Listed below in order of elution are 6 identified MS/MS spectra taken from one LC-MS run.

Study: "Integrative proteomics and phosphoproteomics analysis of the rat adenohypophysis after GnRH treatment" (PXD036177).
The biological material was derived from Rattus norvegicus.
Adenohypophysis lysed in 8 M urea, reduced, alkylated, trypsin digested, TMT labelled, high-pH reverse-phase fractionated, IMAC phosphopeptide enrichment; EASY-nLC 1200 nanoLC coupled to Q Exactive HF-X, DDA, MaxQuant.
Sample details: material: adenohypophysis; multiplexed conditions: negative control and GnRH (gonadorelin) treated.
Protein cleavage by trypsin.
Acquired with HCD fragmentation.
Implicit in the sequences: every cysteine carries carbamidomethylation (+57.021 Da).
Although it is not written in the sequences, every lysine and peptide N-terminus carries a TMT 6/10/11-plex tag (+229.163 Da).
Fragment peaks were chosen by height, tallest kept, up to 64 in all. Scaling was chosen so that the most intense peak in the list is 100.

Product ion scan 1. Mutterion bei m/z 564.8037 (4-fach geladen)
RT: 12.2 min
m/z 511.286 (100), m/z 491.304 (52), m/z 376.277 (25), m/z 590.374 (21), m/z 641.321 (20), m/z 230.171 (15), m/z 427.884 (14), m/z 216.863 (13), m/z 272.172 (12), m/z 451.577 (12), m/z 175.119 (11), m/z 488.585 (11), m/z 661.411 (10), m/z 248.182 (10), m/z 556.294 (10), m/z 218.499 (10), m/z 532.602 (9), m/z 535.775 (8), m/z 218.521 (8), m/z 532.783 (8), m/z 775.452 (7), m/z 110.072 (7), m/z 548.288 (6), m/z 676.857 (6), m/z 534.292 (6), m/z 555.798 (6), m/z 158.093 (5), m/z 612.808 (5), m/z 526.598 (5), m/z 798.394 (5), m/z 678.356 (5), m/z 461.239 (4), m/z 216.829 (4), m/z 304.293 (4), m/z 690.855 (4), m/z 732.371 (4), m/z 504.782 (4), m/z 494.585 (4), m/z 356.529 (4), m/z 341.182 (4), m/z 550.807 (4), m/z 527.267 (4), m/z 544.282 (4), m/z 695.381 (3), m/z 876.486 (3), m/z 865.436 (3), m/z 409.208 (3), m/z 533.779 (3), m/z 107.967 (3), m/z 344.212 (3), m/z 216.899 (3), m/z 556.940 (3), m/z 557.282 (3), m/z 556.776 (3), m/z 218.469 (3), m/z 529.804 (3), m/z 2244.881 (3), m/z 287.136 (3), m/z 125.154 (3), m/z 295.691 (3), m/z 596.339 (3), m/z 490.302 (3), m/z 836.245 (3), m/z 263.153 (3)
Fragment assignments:
376.277,y1
491.304,y2
590.374,y3
295.691,y3^2
661.411,y4
775.452,y5
678.356,y11^2
548.288,b7^2
612.808,b8^2
641.321,b9^2
427.884,b9^3
690.855,b10^2
494.585,b11^3
798.394,b12^2
532.602,b12^3
732.371,b11-H2O^2
287.136,internal TNA
110.072,imm(H)
230.171,cleaved tag
Putative IDs:
#1 RYHQSGHEGVTNAVDK - confident, 99%
Chemical formula: C91[13C]8H156N28[15N]2O30; Calculated monoisotopic mass: 2255.1813 Da; Protein: CD151 antigen (Cd151, Q9QZA6)

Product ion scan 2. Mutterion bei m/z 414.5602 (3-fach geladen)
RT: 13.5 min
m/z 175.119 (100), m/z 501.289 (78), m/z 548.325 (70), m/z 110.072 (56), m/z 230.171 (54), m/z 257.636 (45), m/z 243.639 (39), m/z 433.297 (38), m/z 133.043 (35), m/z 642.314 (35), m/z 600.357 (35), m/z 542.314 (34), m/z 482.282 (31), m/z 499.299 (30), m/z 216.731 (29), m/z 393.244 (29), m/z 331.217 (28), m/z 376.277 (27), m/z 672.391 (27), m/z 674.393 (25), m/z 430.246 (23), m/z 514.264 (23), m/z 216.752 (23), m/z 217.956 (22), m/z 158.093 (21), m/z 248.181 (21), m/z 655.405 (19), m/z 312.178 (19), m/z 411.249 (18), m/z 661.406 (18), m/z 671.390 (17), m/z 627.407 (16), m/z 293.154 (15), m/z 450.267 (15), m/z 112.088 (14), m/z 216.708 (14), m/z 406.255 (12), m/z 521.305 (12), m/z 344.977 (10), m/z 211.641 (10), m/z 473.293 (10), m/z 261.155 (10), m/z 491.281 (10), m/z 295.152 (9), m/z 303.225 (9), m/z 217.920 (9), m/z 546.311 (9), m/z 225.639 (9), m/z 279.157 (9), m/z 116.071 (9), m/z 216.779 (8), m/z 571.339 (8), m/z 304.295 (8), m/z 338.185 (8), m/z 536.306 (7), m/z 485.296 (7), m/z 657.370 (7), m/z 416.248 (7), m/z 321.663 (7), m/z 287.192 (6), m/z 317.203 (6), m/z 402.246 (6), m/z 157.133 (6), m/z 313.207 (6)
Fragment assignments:
175.119,y1
312.178,y2
411.249,y3
482.282,y4
642.314,y5
321.663,y5^2
430.246,b2
501.289,b3
600.357,b4
158.093,y1-NH3
295.152,y2-NH3
331.217,a1
473.293,a3
110.072,imm(H)
112.088,imm(R-NH3)
133.043,imm(C(cam))
230.171,cleaved tag
Putative IDs:
#1 EAAVCAVHR - confident, 99%
Chemical formula: C49[13C]4H89N16[15N]O15S; Calculated monoisotopic mass: 1240.6549 Da; Protein: Nuclear VCP-like (Nvl, A0ABK0LVZ7)

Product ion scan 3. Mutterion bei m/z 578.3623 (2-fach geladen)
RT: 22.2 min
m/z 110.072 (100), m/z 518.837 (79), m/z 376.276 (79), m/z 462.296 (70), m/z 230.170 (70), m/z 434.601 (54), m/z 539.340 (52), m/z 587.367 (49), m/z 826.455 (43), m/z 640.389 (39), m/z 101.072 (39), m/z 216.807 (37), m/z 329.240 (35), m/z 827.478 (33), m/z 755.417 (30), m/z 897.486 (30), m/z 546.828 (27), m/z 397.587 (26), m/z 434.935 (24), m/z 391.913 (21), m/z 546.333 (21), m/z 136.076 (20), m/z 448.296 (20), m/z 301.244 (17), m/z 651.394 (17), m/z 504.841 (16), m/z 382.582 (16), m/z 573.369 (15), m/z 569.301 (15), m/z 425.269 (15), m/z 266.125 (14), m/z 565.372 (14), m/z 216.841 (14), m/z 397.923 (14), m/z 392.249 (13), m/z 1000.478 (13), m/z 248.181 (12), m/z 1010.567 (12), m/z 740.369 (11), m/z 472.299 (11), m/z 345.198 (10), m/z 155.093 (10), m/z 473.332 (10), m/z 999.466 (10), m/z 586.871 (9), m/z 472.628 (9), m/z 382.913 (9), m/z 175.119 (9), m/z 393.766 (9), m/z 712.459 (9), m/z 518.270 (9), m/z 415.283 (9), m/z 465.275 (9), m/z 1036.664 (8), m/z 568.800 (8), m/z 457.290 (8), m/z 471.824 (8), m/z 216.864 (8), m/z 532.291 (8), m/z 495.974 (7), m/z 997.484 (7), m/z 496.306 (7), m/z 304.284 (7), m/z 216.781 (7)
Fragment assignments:
376.276,y1
712.459,y5
827.478,y6
329.240,b1
301.244,a1
230.170,cleaved tag
Putative IDs:
#1 VDPAPAK - probable, 85%
#2 something else - unlikely, 15%
Chemical formula: C47[13C]8H92N10[15N]2O14; Calculated monoisotopic mass: 1154.7065 Da; Protein: Zinc finger, MYND-type containing 8 (Zmynd8, A0A8I5XZV4)

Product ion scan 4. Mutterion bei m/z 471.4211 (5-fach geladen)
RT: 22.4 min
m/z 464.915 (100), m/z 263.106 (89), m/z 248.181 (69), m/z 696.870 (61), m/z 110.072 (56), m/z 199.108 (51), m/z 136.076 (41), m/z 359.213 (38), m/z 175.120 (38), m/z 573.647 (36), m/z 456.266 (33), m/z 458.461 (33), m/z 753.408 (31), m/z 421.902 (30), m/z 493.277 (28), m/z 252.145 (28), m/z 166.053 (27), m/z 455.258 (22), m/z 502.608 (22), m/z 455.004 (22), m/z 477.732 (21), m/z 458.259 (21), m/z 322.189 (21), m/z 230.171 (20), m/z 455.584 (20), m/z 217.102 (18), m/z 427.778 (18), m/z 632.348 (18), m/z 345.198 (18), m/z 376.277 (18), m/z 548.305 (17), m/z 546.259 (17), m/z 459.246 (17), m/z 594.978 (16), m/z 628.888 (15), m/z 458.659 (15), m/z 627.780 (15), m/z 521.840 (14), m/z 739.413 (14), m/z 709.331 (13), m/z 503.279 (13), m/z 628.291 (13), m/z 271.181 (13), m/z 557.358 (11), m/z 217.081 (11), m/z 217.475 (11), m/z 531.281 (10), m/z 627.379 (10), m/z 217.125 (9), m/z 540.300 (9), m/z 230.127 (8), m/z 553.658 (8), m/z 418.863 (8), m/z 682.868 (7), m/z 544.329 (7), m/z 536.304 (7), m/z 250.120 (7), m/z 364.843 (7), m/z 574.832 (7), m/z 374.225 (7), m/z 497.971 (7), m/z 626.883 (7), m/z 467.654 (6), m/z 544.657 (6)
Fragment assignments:
175.120,y1
477.732,y7^2
546.259,y8^2
627.780,y9^2
418.863,y9^3
709.331,y10^2
345.198,b1
531.281,b2
503.279,a2
110.072,imm(H)
136.076,imm(Y)
230.171,cleaved tag
Putative IDs:
#1 DWQNYYYHHQQDRDR - confident, 99%
Chemical formula: C101[13C]4H142N31[15N]O31; Calculated monoisotopic mass: 2352.0623 Da; Protein: Heterogeneous nuclear ribonucleoprotein U-like protein 2 (Hnrnpul2, A6HZV0)

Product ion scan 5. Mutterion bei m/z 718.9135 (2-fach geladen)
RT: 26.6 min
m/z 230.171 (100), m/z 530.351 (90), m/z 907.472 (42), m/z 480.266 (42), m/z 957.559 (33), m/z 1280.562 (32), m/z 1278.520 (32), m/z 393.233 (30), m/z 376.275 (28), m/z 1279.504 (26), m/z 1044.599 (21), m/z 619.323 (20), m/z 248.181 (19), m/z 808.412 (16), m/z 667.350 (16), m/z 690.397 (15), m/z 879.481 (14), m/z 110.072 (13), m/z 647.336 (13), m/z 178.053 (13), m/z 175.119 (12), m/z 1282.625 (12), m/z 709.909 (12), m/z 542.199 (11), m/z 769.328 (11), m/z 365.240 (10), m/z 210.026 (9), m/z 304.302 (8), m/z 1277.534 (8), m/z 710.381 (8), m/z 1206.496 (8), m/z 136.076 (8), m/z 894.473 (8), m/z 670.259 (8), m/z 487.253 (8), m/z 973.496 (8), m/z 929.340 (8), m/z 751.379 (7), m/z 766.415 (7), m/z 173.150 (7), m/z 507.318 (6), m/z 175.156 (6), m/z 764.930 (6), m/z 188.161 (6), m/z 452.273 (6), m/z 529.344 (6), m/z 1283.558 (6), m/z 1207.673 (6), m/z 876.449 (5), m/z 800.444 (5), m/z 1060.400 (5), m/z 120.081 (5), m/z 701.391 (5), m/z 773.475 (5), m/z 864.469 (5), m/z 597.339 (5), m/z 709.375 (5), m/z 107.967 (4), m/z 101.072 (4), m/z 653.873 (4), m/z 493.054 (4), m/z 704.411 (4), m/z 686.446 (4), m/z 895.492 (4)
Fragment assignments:
376.275,y1
530.351,y3
686.446,y5
773.475,y6
957.559,y8
1044.599,y9
393.233,b1
480.266,b2
751.379,b5
808.412,b6
907.472,b7
365.240,a1
452.273,a2
879.481,a7
709.909,parent-H2O^2
136.076,imm(Y)
230.171,cleaved tag
Putative IDs:
#1 YSPSSGVPGK - confident, 99%
Chemical formula: C59[13C]8H107N13[15N]2O19; Calculated monoisotopic mass: 1435.8077 Da; Protein: Tetratricopeptide repeat protein 39B (Ttc39b, D3ZC96)

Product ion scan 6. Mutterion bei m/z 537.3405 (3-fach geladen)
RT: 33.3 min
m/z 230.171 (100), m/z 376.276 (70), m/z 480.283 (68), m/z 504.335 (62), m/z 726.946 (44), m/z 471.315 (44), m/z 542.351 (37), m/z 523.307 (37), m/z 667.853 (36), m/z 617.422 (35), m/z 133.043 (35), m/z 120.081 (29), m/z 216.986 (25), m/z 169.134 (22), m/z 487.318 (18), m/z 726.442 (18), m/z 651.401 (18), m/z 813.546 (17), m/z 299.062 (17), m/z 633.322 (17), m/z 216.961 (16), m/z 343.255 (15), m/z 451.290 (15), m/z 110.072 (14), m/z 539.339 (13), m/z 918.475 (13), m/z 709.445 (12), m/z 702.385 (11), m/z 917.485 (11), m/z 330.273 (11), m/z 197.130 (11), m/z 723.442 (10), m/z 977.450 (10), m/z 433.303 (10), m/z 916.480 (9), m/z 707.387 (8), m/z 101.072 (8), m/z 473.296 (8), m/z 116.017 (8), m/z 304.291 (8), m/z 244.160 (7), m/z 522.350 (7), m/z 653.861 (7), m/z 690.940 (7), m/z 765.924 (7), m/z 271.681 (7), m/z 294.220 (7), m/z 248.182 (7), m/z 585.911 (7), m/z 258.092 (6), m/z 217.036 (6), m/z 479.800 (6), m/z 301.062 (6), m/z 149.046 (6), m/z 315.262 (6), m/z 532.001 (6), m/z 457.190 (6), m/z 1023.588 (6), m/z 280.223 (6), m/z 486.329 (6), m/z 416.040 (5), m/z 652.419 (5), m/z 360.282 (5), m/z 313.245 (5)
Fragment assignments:
376.276,y1
539.339,y2
652.419,y3
709.445,y4
1023.588,y6
294.220,b1^2
451.290,b3^2
479.800,b4^2
101.072,imm(Q)
230.171,cleaved tag
Putative IDs:
#1 KWQGIYK - probable, 90%
Chemical formula: C69[13C]12H127N14[15N]3O16; Calculated monoisotopic mass: 1608.9960 Da
Probably co-isolated: LQACCDKPVLQK, 4+, precursor 537.56. Ions: b2 471.315, y2 504.335, b3 542.351, y3 617.422, b4 702.385, y5 813.546